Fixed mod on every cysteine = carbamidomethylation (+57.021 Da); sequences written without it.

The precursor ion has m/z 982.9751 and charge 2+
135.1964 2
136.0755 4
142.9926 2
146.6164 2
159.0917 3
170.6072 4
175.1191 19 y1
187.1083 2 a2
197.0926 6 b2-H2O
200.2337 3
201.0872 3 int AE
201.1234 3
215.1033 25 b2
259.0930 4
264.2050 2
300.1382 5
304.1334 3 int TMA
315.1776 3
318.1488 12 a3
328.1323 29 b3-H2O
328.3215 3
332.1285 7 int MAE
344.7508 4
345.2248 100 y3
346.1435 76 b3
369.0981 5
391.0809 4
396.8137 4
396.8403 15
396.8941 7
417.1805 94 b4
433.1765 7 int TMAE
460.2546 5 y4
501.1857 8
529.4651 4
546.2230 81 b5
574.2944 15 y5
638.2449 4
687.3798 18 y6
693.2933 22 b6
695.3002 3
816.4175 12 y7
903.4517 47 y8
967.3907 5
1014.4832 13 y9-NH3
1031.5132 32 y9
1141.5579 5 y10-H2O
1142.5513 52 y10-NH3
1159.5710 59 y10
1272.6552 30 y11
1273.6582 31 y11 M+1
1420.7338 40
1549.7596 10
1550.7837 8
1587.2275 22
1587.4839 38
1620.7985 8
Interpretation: (+42.01)-ATMAEFIQQSEINDGIR - 0.99
Modified residues: acetylation on the N-terminus | Formula: C83H133N23O30S | Precursor mass error: +2.4 ppm | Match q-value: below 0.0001

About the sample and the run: The sample was obtained from Schistosoma mansoni. Sample conditions: material: esophageal fragment; time: adult, 45 days after mouse infection. The proteins underwent trypsin digestion.